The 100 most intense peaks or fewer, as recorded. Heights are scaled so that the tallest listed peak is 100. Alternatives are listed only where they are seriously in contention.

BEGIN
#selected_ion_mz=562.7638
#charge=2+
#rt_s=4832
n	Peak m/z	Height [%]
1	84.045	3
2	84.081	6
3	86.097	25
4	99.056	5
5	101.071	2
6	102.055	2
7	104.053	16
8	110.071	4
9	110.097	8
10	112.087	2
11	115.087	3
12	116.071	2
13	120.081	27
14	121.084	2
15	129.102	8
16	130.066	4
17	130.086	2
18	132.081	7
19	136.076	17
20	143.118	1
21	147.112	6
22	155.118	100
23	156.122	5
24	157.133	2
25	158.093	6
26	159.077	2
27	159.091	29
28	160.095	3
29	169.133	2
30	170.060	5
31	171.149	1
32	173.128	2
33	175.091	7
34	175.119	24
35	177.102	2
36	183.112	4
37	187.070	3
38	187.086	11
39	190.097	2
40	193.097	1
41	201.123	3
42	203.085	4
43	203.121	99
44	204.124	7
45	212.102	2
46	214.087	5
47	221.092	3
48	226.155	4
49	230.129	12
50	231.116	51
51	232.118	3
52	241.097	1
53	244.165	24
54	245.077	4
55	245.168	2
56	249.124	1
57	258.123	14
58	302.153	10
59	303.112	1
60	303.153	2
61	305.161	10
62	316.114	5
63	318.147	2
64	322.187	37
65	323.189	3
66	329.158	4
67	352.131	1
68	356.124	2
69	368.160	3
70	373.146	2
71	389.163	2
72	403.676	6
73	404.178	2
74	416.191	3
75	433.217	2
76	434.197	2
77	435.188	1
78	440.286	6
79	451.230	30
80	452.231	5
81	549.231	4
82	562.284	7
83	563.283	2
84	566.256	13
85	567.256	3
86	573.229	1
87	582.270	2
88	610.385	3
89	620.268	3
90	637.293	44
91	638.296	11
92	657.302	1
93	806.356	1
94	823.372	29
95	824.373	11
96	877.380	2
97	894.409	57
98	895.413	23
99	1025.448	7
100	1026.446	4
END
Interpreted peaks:
84.045 → imm. E-H2O
102.055 → imm. E
104.053 → imm. M
112.087 → imm. R-NH3
120.081 → imm. F
121.084 → imm. F 13C
158.093 → y1-NH3
159.077 → AD-CO internal
159.091 → imm. W
160.095 → imm. W 13C
175.091 → MA-CO internal
175.119 → y1
187.070 → AD internal
203.085 → MA internal
203.121 → a2
204.124 → a2 13C
230.129 → AW-CO internal
231.116 → b2
232.118 → b2 13C
245.077 → DE internal
258.123 → AW internal
302.153 → b3
303.153 → b3 13C
305.161 → y2-NH3
316.114 → ADE internal
322.187 → y2
323.189 → y2 13C
329.158 → AWA internal
389.163 → MAW internal
403.676 → y6-NH3²⁺
404.178 → y6-NH3²⁺ 13C
433.217 → y3-H2O
451.230 → y3
452.231 → y3 13C
549.231 → y4-NH3
566.256 → y4
567.256 → y4 13C
620.268 → y5-NH3
637.293 → y5
638.296 → y5 13C
823.372 → y6
824.373 → y6 13C
877.380 → y7-NH3
894.409 → y7
895.413 → y7 13C
1025.448 → y8
1026.446 → y8 13C
Rank 1: VMAWADEFR
How sure: 0.99
Molecular formula: C51H73N13O14S | Precursor error: +0.9 ppm

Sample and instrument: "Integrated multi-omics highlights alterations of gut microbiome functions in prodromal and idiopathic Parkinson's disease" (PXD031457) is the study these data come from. Conditions of this sample: organism: human gut metagenome; material: feces. Digest: trypsin. Measured on Q Exactive HF.